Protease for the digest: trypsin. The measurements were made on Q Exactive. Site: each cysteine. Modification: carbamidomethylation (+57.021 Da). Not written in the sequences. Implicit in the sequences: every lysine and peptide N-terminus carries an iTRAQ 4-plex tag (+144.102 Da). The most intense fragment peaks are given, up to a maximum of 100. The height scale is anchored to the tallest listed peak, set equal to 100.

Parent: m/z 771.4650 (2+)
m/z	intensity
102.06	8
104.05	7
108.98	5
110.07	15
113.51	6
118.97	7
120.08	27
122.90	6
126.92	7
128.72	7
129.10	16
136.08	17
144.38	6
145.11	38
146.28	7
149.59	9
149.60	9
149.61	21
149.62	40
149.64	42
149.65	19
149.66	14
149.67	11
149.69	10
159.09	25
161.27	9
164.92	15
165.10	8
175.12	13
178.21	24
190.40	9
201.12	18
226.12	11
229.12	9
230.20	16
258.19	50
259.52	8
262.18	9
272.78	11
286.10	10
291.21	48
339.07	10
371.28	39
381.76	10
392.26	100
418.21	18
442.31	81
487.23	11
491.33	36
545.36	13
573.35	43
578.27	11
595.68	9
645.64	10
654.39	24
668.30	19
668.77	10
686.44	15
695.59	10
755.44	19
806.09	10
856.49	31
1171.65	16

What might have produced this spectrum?
LLAMLTTYVTK, almost certain, 99%

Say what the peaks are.
y(2) at 392.26; b(3) at 442.31; b(1) at 258.19; y(1) at 291.21; b(4) at 573.35; b(2) at 371.28; whole tag at 145.11; y(3) at 491.33; y(6) at 856.49; y(4) at 654.39; y(5) at 755.44; internal VT at 201.12; immonium Y at 136.08; a(1) at 230.20; y(9) at 1171.65; b(5) at 686.44; a(4) at 545.36; immonium M at 104.05

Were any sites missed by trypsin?
Missed cleavages: none.

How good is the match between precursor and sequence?
The calculated m/z is 771.4644, so the error is +0.8 ppm.

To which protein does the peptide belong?
Protein C19orf12 homolog (Q8WUR0), residues 121 to 131.